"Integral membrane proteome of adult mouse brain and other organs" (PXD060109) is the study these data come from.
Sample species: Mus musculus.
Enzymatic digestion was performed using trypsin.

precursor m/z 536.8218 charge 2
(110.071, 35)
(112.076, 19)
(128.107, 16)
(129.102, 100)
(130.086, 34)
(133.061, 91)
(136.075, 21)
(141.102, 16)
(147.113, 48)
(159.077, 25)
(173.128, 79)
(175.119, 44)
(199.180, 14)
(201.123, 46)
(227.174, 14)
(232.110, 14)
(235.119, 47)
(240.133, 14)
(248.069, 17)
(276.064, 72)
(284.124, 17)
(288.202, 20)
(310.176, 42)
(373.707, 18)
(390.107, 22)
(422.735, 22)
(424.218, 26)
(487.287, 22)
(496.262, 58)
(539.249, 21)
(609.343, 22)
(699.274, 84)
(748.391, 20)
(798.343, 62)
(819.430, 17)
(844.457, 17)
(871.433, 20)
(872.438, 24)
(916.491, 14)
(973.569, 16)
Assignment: VTNQELLKK (probable)
Elemental formula: C47H85N13O15
Theoretical neutral mass: 1071.6288 Da
Mass error: +0.2 ppm
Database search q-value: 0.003
Protein match: Transmembrane protein 214 (Tmem214, Q8BM55)
Residues: 445-453
Identified fragments:
147.11,y1
973.57,y8
487.29,y8^2+
201.12,b2
129.10,y1-18
130.09,y1-17
173.13,a2
Probable second peptide in the scan: DC[Carbamidomethyl]VC[Carbamidomethyl]DNYK [z=2] - b2 276.06, y2 310.18, y3 424.22, y4 539.25, y5 699.27, y6 798.34